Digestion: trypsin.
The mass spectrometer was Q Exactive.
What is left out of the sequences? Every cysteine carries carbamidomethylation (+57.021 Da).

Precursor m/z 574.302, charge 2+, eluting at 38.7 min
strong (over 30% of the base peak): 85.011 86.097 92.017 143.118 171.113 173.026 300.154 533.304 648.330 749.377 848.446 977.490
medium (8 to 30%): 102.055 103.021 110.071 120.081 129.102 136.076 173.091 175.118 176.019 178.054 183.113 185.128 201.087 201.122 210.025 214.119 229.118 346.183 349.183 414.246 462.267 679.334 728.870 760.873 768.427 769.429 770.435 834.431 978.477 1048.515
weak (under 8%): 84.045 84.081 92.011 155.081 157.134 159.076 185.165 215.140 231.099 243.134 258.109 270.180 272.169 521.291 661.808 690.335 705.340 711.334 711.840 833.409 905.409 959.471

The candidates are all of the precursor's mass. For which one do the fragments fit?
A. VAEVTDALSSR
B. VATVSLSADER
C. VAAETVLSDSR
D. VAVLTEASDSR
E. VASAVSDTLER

A
b and y ion matches: 11 for A, 5 for B, 4 for C, 5 for D and 4 for E.

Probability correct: 99%
Fragment annotation:
* 749.377 = y7
* 171.113 = b2
* 300.154 = b3
* 143.118 = a2
* 848.446 = y8
* 977.490 = y9
* 533.304 = y5
* 86.097 = Imm-L/I
* 648.330 = y6
* 201.087 = internal-AE
* 175.118 = y1
* 201.122 = internal-VT
* 349.183 = y3
* 1048.515 = y10
* 462.267 = y4
* 183.113 = internal-VT-H2O
* 102.055 = Imm-E
* 173.091 = internal-AE-CO
* 229.118 = internal-EV
* 185.128 = internal-AL
* 959.471 = y9-H2O
* 84.045 = Imm-E-H2O
* 157.134 = internal-AL-CO